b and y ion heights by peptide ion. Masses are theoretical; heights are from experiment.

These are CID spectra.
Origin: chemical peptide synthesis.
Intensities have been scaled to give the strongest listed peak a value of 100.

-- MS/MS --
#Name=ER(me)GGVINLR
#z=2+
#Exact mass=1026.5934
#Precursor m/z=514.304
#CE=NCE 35
175.119/6 y1+
288.203/3 y2+
300.167/3 b2+
313.685/1 b6++
357.188/2 b3+
364.724/1 y7++
402.246/4 y3+
414.210/3 b4+
427.248/2 b8++
449.783/100 y8++
614.398/2 y5+
626.362/8 b6+
671.420/4 y6+
728.441/25 y7+
740.405/11 b7+
853.489/9 b8+

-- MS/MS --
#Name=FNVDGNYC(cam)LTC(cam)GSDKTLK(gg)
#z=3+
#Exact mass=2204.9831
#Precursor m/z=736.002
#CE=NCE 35
261.156/9 y1+
262.119/18 b2+
359.708/1 y5++
361.187/6 b3+
374.240/2 y2+
403.224/3 y6++
431.735/2 y7++
475.287/5 y3+
476.214/6 b4+
511.750/4 y8++
533.235/4 b5+
562.274/6 y9++
603.382/5 y4+
618.816/4 y10++
647.278/6 b6+
698.832/24 y11++
718.409/40 y5+
780.363/5 y12++
805.441/4 y6+
810.342/3 b7+
837.385/7 y13++
862.463/7 y7+
865.895/31 y14++
916.883/7 b16++
923.409/79 y15++
970.372/2 b8+
972.943/100 y16++
1022.494/6 y8+
1029.965/12 y17++
1083.456/2 b9+
1123.541/3 y9+
1236.625/2 y10+

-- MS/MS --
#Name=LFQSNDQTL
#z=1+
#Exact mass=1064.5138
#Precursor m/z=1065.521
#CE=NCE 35
361.208/2 y3+
389.218/6 b3+
476.250/5 b4+
590.293/22 b5+
677.310/33 y6+
705.320/57 b6+
805.369/57 y7+
833.379/66 b7+
934.427/100 b8+
952.437/28 y8+

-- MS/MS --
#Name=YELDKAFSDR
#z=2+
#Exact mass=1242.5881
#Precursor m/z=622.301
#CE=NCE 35
175.119/2 y1+
290.146/3 y2+
293.113/52 b2+
362.193/15 y6++
377.178/14 y3+
406.197/6 b3+
419.706/8 y7++
476.248/70 y8++
477.732/5 b8++
521.224/21 b4+
524.246/65 y4+
535.245/6 b9++
540.770/29 y9++
595.283/100 y5+
649.319/6 b5+
720.356/18 b6+
723.378/68 y6+
838.405/64 y7+
867.425/14 b7+
951.489/62 y8+
954.457/3 b8+
1069.484/18 b9+
1080.532/3 y9+

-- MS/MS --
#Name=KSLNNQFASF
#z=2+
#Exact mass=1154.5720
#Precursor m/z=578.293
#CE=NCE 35
166.086/10 y1+
216.134/3 b2+
253.118/60 y2+
324.155/8 y3+
329.218/2 b3+
416.719/3 b7++
443.261/10 b4+
452.238/6 b8++
471.224/13 y4+
495.754/52 b9++
557.304/12 b5+
599.282/4 y5+
685.363/20 b6+
713.325/4 y6+
827.368/4 y7+
832.431/22 b7+
903.468/100 b8+
940.452/1 y8+
990.500/39 b9+